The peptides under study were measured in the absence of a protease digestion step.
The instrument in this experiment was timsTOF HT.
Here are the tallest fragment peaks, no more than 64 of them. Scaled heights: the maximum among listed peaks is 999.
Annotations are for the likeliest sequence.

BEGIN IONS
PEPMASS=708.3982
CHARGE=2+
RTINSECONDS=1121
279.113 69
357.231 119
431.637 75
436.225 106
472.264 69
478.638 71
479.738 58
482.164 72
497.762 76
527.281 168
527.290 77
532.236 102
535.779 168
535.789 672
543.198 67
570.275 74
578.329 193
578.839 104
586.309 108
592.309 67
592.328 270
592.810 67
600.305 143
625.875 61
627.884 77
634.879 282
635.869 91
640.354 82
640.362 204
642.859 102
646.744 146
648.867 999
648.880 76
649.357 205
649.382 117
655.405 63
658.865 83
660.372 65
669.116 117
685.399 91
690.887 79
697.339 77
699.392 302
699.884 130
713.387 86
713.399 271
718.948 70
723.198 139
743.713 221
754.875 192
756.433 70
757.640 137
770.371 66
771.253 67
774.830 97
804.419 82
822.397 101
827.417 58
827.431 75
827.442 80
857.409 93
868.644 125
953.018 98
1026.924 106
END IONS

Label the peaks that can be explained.
b3 +ISR 357.231, b5 +EN 600.305, b6 +L 713.399, b7 +N 827.442, b9^2 +KD 535.779, b10^2 +L 592.328, b11^2 +L 648.867, y6-18 685.399, y11-18^2 642.859, b9-17^2 527.281, b11-17^2 640.354, parent-18^2 699.392, parent-17^2 699.884

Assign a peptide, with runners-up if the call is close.
ISRENLNKDLLT
Match confidence: 99%

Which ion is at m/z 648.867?
The ion b11^2 gives the peak at m/z 648.867; it corresponds to the first 11 residues (ISRENLNKDLL), charge 2+.